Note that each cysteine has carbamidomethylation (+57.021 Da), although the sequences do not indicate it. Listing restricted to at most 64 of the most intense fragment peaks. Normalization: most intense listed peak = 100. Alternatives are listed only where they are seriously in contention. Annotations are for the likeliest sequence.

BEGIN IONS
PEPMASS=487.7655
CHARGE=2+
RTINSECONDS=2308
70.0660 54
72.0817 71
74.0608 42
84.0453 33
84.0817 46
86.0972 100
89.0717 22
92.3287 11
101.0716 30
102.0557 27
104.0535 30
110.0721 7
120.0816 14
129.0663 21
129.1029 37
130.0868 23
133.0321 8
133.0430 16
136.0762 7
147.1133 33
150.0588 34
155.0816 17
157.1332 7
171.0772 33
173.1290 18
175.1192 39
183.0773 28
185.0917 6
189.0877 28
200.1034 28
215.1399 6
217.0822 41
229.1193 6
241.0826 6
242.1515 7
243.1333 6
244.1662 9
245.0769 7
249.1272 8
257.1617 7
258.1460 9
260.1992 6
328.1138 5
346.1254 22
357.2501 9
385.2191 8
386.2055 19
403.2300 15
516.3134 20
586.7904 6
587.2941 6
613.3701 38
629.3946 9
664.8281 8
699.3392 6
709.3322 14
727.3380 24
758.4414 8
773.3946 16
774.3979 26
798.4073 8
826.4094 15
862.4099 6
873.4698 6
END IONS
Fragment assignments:
- 74.0608: a1
- 84.0453: immonium E-H2O
- 84.0817: immonium K-NH3
- 86.0972: immonium L/I
- 101.0716: immonium Q
- 102.0557: immonium E
- 129.1029: y1-H2O
- 130.0868: y1-NH3
- 147.1133: y1
- 189.0877: a2
- 217.0822: b2
- 257.1617: y2-H2O
- 258.1460: y2-NH3
- 328.1138: b3-H2O
- 346.1254: b3
- 385.2191: y3-H2O
- 386.2055: y3-NH3
- 403.2300: y3
- 516.3134: y4
- 629.3946: y5
- 758.4414: y6
- 873.4698: y7
Top hit: TDELIQQK
Match confidence: very strong
Formula: C41H71N11O16 | Precursor error: +8.6 ppm | Species: Mus musculus | Measured neutral mass: 973.516 Da

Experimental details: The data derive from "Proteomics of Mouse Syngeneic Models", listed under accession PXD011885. Source organism: Mus musculus. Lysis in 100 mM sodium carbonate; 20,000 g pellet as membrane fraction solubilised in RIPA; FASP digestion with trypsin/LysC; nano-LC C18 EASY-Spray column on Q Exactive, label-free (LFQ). Experimental condition: strain: RENCA; tumor type: renal cancer; extract: membrane-enriched fraction. Peptides were generated by digestion with trypsin. Setup: Q Exactive, HCD.